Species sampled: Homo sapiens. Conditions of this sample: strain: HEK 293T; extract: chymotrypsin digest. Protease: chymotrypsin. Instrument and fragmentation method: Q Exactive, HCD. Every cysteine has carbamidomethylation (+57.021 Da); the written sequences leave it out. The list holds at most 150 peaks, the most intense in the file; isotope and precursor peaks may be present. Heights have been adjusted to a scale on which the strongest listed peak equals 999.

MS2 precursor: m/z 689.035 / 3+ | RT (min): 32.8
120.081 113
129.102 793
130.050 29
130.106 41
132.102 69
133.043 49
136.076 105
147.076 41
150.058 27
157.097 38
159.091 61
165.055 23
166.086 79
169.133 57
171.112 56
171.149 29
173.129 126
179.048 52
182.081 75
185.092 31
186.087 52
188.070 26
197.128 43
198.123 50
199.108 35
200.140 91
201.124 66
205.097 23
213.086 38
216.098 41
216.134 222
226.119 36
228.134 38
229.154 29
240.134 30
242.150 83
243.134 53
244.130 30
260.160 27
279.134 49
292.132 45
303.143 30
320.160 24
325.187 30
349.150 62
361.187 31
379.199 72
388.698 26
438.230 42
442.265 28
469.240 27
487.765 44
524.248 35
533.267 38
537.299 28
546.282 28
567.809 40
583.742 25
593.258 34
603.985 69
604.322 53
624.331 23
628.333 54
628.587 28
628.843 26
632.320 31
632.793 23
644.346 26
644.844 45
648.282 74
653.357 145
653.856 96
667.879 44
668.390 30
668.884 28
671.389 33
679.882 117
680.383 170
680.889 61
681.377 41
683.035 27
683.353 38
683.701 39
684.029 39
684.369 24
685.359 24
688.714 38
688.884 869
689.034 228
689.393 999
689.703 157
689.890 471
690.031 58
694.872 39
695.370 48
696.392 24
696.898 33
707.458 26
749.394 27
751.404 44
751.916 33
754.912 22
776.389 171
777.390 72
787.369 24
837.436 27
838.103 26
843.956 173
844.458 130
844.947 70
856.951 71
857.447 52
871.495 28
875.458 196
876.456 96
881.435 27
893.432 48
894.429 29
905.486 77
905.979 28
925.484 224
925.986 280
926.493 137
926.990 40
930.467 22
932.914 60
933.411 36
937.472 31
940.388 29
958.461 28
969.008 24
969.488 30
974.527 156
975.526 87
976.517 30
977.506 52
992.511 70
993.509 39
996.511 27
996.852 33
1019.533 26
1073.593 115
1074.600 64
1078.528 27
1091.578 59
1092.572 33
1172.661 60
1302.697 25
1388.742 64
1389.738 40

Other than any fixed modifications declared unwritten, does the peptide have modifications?
Modifications to report: none.

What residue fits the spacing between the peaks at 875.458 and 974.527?
The residue matching the gap of 99.069 is valine (V), residue mass 99.068.

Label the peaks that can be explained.
147.076: y1 +Q, 533.267: y4 +RET, 776.389: y6 +KD, 388.698: y6++, 875.458: y7 +V, 438.230: y7++, 974.527: y8 +V, 487.765: y8++, 1073.593: y9 +V, 537.299: y9++, 1172.661: y10 +V, 1388.742: y12 +SE, 694.872: y12++, 751.404: y13++ +I, 843.956: y15++ +GQ, 925.484: y16++ +Y, 216.134: b2 +SK, 379.199: b3 +Y, 893.432: b8, 992.511: b9 +V, 1091.578: b10 +V, 546.282: b10++, 130.050: y1-NH3, 198.123: b2-H2O, 199.108: b2-NH3, 361.187: b3-H2O, 683.035: precursor-H2O+++, 683.353: precursor-NH3+++, 689.034: precursor+++, 349.150: internal YGQ, 442.265: internal VVKD, 136.076: immonium Y, 695.370: y12++ isotope, 777.390: y6 isotope, 844.458: y15++ isotope, 876.456: y7 isotope, 894.429: b8 isotope, 925.986: y16++ isotope, 926.493: y16++ 2nd isotope, 926.990: y16++ 3rd isotope, 975.526: y8 isotope, 993.509: b9 isotope, 1074.600: y9 isotope, 1092.572: b10 isotope, 1389.738: y12 isotope

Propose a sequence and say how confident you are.
SKYGQISEVVVVKDRETQ, confident